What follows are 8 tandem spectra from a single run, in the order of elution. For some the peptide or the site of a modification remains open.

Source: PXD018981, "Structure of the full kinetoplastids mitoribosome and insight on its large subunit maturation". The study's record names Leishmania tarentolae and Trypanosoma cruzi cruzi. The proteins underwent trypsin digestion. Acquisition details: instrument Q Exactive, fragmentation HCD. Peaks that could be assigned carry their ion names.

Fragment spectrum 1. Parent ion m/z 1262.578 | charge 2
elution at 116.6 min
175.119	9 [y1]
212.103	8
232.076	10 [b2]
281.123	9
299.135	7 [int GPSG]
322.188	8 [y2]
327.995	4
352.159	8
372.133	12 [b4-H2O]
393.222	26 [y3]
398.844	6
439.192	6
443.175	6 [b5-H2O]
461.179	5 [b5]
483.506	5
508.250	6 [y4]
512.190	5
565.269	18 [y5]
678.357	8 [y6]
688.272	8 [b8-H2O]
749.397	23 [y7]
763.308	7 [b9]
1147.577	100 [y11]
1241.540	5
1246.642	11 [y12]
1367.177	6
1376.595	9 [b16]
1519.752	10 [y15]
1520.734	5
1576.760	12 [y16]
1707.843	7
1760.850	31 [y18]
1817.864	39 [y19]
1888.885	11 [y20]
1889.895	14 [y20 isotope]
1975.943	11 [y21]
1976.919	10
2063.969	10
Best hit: AC[Carbamidomethyl]ASASSAGPSGGSEVPTAEALGDAFR with an M+1 precursor
Confidence in the match: near certain, 99%
Theoretical neutral mass: 2522.1343 Da | Backbone bonds with an ion: 17 of 26 | From protein: Chaperone protein DNAJ-like protein (LtaPh_2006000, A0A640KG03)

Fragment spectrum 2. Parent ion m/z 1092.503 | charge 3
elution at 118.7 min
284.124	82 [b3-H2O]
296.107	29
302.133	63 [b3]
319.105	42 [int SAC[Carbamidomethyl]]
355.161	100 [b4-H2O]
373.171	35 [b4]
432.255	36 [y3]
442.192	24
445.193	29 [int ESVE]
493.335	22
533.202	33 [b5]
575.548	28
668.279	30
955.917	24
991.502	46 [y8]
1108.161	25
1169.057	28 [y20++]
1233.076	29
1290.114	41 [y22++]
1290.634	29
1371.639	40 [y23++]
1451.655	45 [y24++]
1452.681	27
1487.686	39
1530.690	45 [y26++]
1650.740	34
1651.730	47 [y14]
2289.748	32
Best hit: DVSAC[Carbamidomethyl]YLESVEEIKAGC[Carbamidomethyl]Q[Deamidated]QDSTELEREK with an M+1 precursor
Confidence in the match: toss-up, 45%
Close rivals: DVSAC[Carbamidomethyl]YLESVEEIKAGC[Carbamidomethyl]QQ[Deamidated]DSTELEREK with an M+1 precursor [toss-up, 40%]
From protein: G domain-containing protein (LtaPh_3232400, A0A640KQH9)

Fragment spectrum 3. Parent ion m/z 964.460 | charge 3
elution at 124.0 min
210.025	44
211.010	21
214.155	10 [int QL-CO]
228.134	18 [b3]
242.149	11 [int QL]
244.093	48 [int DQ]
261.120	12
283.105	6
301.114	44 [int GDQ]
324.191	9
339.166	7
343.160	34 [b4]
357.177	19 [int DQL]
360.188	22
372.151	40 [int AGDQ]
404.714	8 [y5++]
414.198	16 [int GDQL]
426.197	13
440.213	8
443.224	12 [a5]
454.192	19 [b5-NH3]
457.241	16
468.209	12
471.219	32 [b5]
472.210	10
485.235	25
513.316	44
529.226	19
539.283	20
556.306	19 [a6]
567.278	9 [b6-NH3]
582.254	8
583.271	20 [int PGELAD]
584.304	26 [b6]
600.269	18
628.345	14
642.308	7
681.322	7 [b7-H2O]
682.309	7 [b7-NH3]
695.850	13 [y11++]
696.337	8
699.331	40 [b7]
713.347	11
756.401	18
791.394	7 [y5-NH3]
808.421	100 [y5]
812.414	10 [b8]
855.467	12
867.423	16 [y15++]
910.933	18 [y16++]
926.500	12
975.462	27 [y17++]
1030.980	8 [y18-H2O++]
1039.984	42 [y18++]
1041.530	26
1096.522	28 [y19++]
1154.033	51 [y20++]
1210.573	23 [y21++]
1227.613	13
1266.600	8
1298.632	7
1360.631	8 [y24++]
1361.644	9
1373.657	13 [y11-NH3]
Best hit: VAGDQLDIEESGATNPGELADWRQYR with an M+1 precursor
Confidence in the match: very likely, 90%
Theoretical neutral mass: 2889.3529 Da | Backbone bonds with an ion: 12 of 25 | From protein: Pentacotripeptide-repeat region of PRORP domain-containing protein (LtaPh_2017200, A0A640KET7)

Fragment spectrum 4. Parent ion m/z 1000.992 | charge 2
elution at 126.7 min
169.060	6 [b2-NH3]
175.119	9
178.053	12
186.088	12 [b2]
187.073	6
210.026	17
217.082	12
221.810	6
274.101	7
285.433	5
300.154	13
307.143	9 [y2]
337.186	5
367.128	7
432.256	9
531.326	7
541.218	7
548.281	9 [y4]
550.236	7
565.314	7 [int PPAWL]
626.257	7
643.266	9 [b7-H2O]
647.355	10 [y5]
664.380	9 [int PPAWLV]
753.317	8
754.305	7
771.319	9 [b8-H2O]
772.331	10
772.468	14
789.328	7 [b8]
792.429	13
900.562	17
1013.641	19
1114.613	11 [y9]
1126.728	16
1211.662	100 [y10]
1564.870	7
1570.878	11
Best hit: GQSEGTTQPPAWLVQLC[Carbamidomethyl]K with an M+1 precursor
Confidence in the match: toss-up, 40%
Close rivals: GQSEGTTQ[Deamidated]PPAWLVQLC[Carbamidomethyl]K [long shot, 35%]; GQ[Deamidated]SEGTTQPPAWLVQLC[Carbamidomethyl]K [long shot, 10%]; something unlisted [long shot, 15%]
Either deamidation, or the instrument picked a heavier isotope.
From protein: Uncharacterized protein (LtaPh_2316300, A0A640KGG8)

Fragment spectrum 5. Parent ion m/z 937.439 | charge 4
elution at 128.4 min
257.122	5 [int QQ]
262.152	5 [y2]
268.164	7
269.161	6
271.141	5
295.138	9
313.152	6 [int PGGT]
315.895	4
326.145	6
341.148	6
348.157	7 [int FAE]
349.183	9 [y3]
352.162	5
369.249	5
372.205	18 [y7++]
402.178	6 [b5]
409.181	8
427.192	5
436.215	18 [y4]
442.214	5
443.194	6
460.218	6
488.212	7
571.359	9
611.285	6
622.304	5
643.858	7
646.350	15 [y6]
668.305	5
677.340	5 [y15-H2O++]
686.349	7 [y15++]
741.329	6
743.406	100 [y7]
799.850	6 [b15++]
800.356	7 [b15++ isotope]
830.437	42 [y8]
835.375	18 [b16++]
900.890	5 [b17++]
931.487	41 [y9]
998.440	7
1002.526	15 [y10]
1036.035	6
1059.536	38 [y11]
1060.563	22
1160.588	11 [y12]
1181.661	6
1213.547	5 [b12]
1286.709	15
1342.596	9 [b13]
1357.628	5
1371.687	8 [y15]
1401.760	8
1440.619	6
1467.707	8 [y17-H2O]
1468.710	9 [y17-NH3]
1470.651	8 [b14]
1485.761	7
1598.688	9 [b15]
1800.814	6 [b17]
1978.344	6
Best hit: AAAMGAQQEAHFEQQAMFAELGGPGGTGATSPPLSSSR with an M+1 precursor
Confidence in the match: very likely, 90%
Theoretical neutral mass: 3744.7261 Da | Backbone bonds with an ion: 18 of 37 | From protein: Kinteoplast poly(A) polymerase complex 1 subunit (LtaPh_3228700, A0A640KPE5)

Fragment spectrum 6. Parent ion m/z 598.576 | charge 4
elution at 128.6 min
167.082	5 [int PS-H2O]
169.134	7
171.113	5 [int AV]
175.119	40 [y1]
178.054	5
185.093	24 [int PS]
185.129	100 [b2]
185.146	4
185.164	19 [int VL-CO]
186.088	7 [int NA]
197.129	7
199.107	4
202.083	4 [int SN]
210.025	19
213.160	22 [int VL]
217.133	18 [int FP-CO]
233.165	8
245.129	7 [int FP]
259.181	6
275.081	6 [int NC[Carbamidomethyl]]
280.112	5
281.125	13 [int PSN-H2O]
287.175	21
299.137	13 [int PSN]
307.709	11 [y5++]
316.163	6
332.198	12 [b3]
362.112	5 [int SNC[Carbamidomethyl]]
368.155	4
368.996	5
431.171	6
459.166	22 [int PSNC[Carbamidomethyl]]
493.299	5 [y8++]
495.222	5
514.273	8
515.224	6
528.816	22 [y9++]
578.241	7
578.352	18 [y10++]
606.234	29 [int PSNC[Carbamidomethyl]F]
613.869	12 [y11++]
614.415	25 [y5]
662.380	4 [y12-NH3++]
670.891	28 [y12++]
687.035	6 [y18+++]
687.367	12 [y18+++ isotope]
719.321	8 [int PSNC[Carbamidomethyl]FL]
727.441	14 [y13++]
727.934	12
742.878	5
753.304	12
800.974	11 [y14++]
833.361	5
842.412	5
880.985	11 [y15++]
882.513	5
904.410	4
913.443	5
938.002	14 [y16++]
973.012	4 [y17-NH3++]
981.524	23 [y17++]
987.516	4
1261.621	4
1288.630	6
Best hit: ALFPSNC[Carbamidomethyl]FLNAVAQKDAVLRR with an M+1 precursor
Confidence in the match: near certain, 99%
Theoretical neutral mass: 2389.2689 Da | Backbone bonds with an ion: 14 of 20 | From protein: Uncharacterized protein (LtaPh_3510000, A0A640KYG1)

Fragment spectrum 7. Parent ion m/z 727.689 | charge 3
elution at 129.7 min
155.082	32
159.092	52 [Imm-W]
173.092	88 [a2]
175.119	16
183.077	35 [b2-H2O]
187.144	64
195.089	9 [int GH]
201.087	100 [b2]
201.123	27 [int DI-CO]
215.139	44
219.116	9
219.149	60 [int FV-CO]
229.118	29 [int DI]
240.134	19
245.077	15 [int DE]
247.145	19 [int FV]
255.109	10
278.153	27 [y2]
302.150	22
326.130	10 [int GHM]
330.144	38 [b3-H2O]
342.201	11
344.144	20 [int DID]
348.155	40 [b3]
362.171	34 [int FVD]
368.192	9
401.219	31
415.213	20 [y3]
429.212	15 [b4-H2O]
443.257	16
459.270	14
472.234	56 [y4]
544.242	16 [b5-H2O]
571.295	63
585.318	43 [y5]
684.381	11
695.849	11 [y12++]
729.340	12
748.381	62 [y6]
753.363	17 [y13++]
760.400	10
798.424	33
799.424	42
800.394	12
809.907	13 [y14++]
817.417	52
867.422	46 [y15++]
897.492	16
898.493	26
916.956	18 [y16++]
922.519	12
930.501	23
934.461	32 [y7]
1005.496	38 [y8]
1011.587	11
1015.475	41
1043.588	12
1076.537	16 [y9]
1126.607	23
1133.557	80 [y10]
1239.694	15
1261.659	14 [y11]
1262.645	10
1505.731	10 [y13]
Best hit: EAFVDIDEKGAAWYLGHMK with an M+1 precursor
Confidence in the match: near certain, 99%
Theoretical neutral mass: 2179.0408 Da | Backbone bonds with an ion: 16 of 18 | From protein: G domain-containing protein (LtaPh_3551800, A0A640KTU8)

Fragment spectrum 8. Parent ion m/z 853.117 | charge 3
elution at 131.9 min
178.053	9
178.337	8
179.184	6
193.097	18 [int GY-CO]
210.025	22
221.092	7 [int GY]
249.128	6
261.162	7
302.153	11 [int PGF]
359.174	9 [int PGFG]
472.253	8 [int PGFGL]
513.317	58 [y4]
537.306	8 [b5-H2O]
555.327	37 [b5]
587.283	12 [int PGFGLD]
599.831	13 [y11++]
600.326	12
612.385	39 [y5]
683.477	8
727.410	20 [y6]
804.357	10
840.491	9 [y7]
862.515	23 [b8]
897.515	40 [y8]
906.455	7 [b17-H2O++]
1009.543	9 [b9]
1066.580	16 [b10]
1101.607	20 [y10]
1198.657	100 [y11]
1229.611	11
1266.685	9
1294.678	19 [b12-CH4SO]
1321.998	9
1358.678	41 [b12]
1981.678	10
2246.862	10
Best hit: RPSLTPPLM[Oxidation]GYEPGFGLDVPQLR with an M+1 precursor
Confidence in the match: near certain, 99%
Theoretical neutral mass: 2555.3206 Da | Backbone bonds with an ion: 11 of 22 | From protein: Uncharacterized protein (LtaPh_3315600, A0A640KQV2)